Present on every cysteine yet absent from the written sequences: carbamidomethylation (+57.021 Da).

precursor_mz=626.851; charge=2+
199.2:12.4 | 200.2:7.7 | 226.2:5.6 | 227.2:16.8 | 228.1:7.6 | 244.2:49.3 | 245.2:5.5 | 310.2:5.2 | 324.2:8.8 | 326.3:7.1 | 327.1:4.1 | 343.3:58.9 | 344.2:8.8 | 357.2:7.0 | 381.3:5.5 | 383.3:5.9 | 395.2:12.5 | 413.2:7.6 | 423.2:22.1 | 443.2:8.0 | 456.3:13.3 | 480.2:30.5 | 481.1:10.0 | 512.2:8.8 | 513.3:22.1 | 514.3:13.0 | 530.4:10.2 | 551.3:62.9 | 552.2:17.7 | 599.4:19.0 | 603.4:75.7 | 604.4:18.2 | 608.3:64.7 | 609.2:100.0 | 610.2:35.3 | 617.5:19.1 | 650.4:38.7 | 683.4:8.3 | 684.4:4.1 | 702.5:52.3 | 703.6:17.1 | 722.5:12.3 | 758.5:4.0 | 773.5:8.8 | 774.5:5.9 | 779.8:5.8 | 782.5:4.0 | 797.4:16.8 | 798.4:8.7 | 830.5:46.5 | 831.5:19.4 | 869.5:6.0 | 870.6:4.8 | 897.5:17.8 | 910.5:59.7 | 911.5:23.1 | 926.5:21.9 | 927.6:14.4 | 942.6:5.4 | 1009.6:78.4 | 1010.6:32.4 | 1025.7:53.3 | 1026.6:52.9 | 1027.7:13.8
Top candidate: not identified
Observed mass: 1251.687 Da

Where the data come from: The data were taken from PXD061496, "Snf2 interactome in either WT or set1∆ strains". Sample organism: Saccharomyces cerevisiae. The study asks whether the histone H3K4 methyltransferase complex SET1C/COMPASS interacts with and methylates the SWI/SNF remodeler subunit Snf2 in vivo. GFP-tagged Snf2 was affinity-purified with GFP nanobodies from wild-type and set1 deletion yeast strains (three biological replicates each, plus untagged controls), and co-purifying proteins and modifications were identified by LC-MS/MS. Experimental condition: material: Snf2-GFP affinity purification; extract: GFP nanobody pull-down, in-gel trypsin digest. enzyme=trypsin. Instrument | Orbitrap Fusion. Fragments were measured at unit resolution, so match them within 0.5 m/z.